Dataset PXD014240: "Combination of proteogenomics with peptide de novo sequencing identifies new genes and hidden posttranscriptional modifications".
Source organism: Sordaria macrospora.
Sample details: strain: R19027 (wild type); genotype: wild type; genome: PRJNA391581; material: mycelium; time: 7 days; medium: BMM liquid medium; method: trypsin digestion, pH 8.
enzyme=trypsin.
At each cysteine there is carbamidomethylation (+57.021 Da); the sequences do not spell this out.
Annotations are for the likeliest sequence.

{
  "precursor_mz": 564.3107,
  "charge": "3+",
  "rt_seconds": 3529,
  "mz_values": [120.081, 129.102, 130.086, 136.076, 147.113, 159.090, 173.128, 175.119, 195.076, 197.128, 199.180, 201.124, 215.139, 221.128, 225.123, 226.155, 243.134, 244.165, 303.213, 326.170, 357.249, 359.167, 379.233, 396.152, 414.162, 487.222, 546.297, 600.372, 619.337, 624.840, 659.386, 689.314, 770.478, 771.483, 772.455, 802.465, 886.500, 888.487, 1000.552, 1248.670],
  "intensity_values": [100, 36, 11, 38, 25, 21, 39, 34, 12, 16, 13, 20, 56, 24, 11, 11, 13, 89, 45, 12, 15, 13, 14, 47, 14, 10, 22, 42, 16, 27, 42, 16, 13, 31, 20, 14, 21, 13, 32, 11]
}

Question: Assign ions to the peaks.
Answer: {"y1": 175.119, "y2": 303.213, "y4": 546.297, "y5": 659.386, "y6": 772.455, "y7": 886.500, "y8": 1000.552, "y10": 1248.670, "y10++": 624.840, "b2": 243.134, "b2-H2O": 225.123, "b3-H2O": 326.170, "a2": 215.139, "TV-CO internal": 173.128, "TV internal": 201.124, "immonium F": 120.081}

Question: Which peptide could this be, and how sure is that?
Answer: ELTVTFNNLLQDKR, 0.99

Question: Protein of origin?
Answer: BRO domain-containing protein 1 (SMACR_01835, A0A8S9A5V3), residues 670 to 683.